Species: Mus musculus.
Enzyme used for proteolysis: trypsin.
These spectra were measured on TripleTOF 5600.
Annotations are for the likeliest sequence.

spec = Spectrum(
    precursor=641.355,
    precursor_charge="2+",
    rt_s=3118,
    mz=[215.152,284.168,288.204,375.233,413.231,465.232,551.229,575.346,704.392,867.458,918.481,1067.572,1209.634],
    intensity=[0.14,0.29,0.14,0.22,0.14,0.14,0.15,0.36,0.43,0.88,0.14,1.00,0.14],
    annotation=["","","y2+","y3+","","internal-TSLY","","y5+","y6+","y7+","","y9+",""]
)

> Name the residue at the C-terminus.
Arginine (R)

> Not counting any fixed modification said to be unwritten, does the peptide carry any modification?
None.

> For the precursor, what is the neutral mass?
It comes to 1280.695 Da, via (m/z − 1.00728) × 2.

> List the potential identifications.
LTSLYESLSLR
Probability correct: 0.99

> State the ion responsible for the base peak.
At m/z 1067.572 the ion is y9+, which denotes the last 9 residues (SLYESLSLR), charge 1+.